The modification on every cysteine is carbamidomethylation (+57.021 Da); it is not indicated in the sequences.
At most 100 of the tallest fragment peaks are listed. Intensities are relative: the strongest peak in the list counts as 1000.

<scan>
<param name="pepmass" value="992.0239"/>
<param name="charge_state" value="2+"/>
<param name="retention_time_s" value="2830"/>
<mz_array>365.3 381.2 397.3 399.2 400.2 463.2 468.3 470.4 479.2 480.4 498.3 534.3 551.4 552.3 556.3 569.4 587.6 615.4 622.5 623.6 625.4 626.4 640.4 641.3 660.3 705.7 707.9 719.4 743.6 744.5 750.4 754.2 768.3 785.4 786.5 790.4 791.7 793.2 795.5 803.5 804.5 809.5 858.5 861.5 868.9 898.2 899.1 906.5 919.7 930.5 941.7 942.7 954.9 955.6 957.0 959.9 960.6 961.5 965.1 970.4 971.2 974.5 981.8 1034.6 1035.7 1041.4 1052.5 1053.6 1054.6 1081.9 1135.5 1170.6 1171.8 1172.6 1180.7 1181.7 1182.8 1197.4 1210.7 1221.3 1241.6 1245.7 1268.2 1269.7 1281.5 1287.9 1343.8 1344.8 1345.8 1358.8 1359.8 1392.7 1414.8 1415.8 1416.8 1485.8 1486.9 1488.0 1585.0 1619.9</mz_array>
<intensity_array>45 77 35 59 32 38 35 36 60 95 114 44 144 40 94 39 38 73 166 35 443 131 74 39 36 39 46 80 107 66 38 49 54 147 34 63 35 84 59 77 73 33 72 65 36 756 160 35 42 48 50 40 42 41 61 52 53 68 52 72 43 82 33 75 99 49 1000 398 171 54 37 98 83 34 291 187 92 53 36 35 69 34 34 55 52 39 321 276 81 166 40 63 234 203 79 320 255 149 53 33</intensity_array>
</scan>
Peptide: TSPLVAAYKPCGLPYFAK
Estimated confidence: 0.99
Elemental formula: C94H143N21O24S; Intensity explained: 66%; Protein: CCHC-type domain-containing protein (28H13.350, Q586W3); Position in protein: 29-46; Organism: Trypanosoma brucei; Precursor neutral mass: 1982.033 Da
Ions assigned:
y3 365.3
b4-18 381.2
b4 399.2
a5 470.4
b5-18 480.4
b5 498.3
b6-18 551.4
b6-18 iso1 552.3
b6 569.4
b7-18 622.5
b7-18 iso1 623.6
y5 625.4
y5 iso1 626.4
b7 640.4
b7 iso1 641.3
y12(2+) 707.9
y13(2+) 743.6
b8-18 785.4
y14(2+) 793.2
y7 795.5
b8 803.5
y16(2+) 898.2
y8 955.6
y9-18 1034.6
y9 1052.5
y9 iso1 1053.6
b11-18 1170.6
b11-18 iso1 1171.8
y10 1180.7
y10 iso1 1181.7
b12 1245.7
y11 1343.8
y11 iso1 1344.8
b13 1358.8
b13 iso1 1359.8
y12 1414.8
y12 iso1 1415.8
y13 1485.8
y13 iso1 1486.9

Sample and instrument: Sample organism: Trypanosoma brucei brucei TREU927. Sample details: strain: TREU927; material: affinity-purified mitoribosomal small subunit assembly intermediate. Digestion: trypsin. Mass spectrometer: LTQ Orbitrap Elite. The fragment scans are low resolution (about ±0.5 m/z).